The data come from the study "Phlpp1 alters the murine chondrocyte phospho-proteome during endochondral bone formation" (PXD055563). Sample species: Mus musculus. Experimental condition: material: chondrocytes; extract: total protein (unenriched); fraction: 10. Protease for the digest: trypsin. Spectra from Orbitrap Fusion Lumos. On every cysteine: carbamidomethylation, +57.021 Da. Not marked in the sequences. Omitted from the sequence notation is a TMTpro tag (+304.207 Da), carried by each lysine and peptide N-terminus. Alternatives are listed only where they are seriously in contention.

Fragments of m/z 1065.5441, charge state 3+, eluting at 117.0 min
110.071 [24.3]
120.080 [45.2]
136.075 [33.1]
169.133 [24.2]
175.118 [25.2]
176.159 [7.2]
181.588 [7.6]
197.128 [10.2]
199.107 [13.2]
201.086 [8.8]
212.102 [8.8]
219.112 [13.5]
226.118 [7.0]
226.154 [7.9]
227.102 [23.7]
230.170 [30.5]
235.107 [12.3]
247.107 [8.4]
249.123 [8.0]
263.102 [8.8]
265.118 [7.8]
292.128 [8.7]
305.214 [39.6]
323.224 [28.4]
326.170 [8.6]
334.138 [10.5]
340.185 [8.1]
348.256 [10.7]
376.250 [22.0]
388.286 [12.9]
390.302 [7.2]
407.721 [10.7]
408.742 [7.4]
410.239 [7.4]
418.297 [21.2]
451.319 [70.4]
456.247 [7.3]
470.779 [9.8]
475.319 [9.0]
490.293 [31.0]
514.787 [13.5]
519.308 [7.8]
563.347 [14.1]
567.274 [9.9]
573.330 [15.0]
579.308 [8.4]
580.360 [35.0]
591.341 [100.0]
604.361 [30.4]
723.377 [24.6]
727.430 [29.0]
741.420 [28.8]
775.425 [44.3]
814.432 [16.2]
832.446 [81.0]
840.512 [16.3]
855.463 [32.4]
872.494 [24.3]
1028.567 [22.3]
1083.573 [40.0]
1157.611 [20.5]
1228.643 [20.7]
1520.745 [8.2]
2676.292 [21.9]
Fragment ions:
mz,ion
591.341,b3
832.446,b6
451.319,y1
120.080,imm F
775.425,b5
305.214,tag ion
580.360,y2
136.075,imm Y
490.293,b2
727.430,y3
169.133,int. PV-CO
227.102,int. PE
1028.567,b8
376.250,b1
1228.643,b10
1157.611,b9
840.512,y4
814.432,b6-H2O
573.330,b3-H2O
563.347,a3
219.112,int. AF
199.107,int. TP
235.107,int. FD-CO
348.256,a1
334.138,int. AFD
197.128,int. PV
567.274,int. PSGPVE
201.086,int. EA
263.102,int. FD
292.128,int. YQ
326.170,int. PVE
340.185,int. PEL
226.118,int. QP
Possible identities:
1. ANTPSGPVEAFDFAEYQPELFEK [0.99]
Calculated monoisotopic mass: 3193.6105 Da | Precursor error: -0.0 ppm | Organism: Mus musculus | Precursor neutral mass: 3193.610 Da | Termini: one end was not made by the enzyme | Order not shown by the fragments: P4-S5, P7-V8, F11-E19